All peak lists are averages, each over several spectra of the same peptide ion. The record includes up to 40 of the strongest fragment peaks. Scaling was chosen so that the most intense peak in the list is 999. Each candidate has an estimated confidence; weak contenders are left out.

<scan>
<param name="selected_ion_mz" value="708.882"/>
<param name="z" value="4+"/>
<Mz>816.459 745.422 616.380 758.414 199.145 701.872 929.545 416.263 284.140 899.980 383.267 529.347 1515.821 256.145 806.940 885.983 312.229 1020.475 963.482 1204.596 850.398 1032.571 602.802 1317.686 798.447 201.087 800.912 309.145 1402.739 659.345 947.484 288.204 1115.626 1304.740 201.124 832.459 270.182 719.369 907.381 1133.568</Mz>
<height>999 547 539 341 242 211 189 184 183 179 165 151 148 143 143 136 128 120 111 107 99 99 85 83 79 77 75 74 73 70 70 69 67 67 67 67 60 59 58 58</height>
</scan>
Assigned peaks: 199.145 (b(2)+); 201.087 (int. AE); 201.124 (int. SI); 256.145 (int. PW-CO); 284.140 (int. PW); 288.204 (y(2)+); 312.229 (b(3)+); 383.267 (b(4)+); 416.263 (y(3)+); 529.347 (y(4)+); 616.380 (y(5)+); 659.345 (y(23)++++); 745.422 (y(6)+); 798.447 (y(7)-H2O+); 816.459 (y(7)+); 929.545 (y(8)+); 1115.626 (y(9)+); 1133.568 (y(19)++); 1317.686 (y(23)++)
Interpretation: VVLAIANDSHLM(cam)ADLPWIAESIQLR
Probability correct: 45%
Next best: VVLAIANDSH(cam)LMADLPWIAESIQLR, probability 40%; VVLAIAND(cam)SHLMADLPWIAESIQLR, probability 5%; VVLAIANDSHLMAD(cam)LPWIAESIQLR, probability 5%
Positional isomers that this scan does not fully resolve.

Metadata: The sample material stems from Escherichia coli. For these spectra the fragmentation method was HCD.